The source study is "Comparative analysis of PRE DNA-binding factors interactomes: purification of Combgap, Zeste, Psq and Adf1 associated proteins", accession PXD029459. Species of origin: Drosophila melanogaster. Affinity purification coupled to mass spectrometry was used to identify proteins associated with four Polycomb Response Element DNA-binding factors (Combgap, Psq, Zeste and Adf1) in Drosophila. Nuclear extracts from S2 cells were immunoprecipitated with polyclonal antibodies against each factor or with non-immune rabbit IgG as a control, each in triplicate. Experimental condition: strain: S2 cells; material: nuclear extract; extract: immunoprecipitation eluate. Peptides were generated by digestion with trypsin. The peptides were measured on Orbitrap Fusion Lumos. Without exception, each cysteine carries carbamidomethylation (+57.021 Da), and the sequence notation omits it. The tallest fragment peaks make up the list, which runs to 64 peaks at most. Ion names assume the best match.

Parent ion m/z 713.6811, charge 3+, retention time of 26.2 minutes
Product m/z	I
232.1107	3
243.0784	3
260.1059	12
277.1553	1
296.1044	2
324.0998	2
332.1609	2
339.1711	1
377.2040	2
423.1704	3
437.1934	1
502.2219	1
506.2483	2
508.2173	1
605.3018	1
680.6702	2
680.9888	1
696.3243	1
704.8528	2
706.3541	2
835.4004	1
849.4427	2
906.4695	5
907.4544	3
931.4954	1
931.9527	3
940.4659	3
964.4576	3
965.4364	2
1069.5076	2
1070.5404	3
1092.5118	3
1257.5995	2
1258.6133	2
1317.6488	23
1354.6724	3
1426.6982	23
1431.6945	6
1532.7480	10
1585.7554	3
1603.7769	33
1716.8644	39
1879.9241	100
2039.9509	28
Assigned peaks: 377.2040 y3 +TEK | 506.2483 y4 +E | 706.3541 y6 +TV | 835.4004 y7 +E | 964.4576 y8 +E | 1317.6488 y11 +PQK | 1431.6945 y12 +N | 1532.7480 y13 +T | 1603.7769 y14 +A | 1716.8644 y15 +L | 1879.9241 y16 +Y | 940.4659 y16²⁺ | 2039.9509 y17 +C | 260.1059 b2 +VC | 423.1704 b3 +Y | 1585.7554 y14-H2O | 931.9527 y16-NH3²⁺ | 232.1107 a2 | 277.1553 internal-YL | 296.1044 internal-CY-CO | 324.0998 internal-CY
Assignment: VCYLATNPQKEETVETEK (99%)
Molecular formula: C91H147N23O34S
Calculated mass: 2138.0202 Da
Bonds covered: 12 of 17
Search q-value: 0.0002
Organism: Drosophila melanogaster
Order not shown by the fragments: P8-K10, T13-V14, T16-K18